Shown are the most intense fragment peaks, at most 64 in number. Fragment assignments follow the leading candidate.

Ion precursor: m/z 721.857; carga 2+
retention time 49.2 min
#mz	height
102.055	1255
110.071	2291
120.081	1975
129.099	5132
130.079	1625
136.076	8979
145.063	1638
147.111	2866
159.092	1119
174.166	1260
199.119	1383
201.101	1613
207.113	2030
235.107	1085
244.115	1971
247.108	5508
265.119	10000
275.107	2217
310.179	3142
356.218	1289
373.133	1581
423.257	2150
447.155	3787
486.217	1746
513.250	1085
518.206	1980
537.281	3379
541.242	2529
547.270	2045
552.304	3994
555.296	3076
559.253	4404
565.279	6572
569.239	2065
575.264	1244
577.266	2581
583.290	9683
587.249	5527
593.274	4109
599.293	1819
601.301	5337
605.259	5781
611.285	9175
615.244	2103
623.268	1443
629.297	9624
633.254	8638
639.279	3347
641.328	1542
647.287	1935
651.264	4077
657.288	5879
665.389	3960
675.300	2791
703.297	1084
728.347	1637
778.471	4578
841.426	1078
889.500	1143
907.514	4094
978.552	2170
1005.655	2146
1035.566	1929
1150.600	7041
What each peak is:
  147.11 y1 +K
  310.18 y2 +Y
  423.26 y3 +L
  552.30 y4 +E
  665.39 y5 +I
  778.47 y6 +L
  907.51 y7 +E
  978.55 y8 +A
  1035.57 y9 +G
  1150.60 y10 +D
  889.50 y7-H2O
  275.11 b2-H2O
  447.16 b4-H2O
  102.06 a1
  265.12 a2
  356.22 internal-ELI
  373.13 internal-DGAE
  136.08 imm. Y
Rank 1: EYDGAELIELYK 0.99
PTMs: none
Formula: C66H99N13O23
Bond coverage: 10 of 11
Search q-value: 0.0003

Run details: For digestion, trypsin was used.